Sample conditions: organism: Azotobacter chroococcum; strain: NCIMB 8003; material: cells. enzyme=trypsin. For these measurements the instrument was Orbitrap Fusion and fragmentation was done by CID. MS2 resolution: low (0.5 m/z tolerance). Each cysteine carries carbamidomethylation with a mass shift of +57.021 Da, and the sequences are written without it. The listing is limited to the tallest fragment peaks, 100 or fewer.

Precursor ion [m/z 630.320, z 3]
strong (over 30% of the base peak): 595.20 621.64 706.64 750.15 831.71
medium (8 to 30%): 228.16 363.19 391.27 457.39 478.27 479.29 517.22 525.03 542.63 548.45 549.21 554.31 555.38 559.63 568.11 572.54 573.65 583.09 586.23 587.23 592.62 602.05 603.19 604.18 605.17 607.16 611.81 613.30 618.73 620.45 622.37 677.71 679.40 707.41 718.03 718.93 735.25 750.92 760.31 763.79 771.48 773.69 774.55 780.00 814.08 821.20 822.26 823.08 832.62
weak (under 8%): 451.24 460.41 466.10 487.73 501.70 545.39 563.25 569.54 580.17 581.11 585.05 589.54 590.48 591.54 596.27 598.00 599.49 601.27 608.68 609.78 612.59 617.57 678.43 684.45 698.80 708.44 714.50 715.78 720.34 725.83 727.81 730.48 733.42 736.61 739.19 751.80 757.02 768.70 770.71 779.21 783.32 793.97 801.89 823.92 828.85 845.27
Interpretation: GGIYSGSPLDHQEPYLR
Probability correct: 99%
PTMs: none
Calculated monoisotopic mass: 1887.9115 Da
Matched intensity: 26%
Backbone bonds with an ion: 7 of 16
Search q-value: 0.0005
Measured neutral mass: 1887.938 Da
Order taken from the database: G1-I3, G6-S7, P8-Q12, Y15-R17
Ions assigned:
- 228.16: b3
- 391.27: b4
- 451.24: y3
- 478.27: b5
- 548.45: y4
- 607.16: b12++
- 622.37: b7
- 706.64: y12++
- 750.15: y13++
- 831.71: y14++